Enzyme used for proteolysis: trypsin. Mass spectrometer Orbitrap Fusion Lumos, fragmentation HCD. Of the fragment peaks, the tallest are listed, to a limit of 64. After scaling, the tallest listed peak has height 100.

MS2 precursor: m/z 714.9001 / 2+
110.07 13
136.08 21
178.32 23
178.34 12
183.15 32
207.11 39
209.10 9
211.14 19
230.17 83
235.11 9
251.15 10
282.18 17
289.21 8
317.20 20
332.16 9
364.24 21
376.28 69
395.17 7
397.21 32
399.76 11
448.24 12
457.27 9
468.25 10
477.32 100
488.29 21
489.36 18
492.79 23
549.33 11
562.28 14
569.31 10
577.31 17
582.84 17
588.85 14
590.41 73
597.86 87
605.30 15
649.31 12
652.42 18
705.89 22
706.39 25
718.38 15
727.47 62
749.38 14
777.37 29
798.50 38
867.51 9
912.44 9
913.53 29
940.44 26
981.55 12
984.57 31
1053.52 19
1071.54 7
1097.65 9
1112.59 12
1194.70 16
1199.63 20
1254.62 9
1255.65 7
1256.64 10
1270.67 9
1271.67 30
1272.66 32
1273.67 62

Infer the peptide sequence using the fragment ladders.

A precursor at m/z 714.9001 with charge 2+ means a neutral mass of 1427.786 Da.

y ladder (C-terminus first), start = water + proton (19.018):
y1 376.28: +357.26 = K(+229.16)
y2 489.36: +113.08 = L/I
y3 652.42: +163.06 = Y
y5 867.51: +215.09 = possibly N + T, or Q + S (order not shown)
y6 981.55: +114.04 = N
y7 1112.59: +131.04 = M
Subtracting the last y ion from MH+: 316.20 = S with the terminal +229.16

The b series is read from the N-terminus and starts from a proton (1.007):
b1 317.20: +316.19 = S with the terminal +229.16
b2 448.24: +131.04 = M
b3 562.28: +114.04 = N
b4 649.31: +87.03 = S
b5 777.37: +128.06 = Q
b6 940.44: +163.07 = Y
b7 1053.52: +113.08 = L/I
The whole peptide (MH+ - H2O) lies 357.26 above the last b ion, matching K(+229.16)

Peptide: [TMT6plex]-SMNSQYLK[TMT6plex] | calculated mass: 1427.785 Da. Note that the steps do not separate L from I.

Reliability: high
Fragment ions: 136.08: imm Y, 230.17: intact tag, 289.21: a(1), 317.20: b(1), 376.28: y(1), 448.24: b(2), 489.36: y(2), 562.28: b(3), 649.31: b(4), 652.42: y(3), 705.89: prec-H2O^2+, 706.39: prec-NH3^2+, 749.38: a(5), 777.37: b(5), 867.51: y(5), 912.44: a(6), 940.44: b(6), 981.55: y(6), 1053.52: b(7), 1112.59: y(7)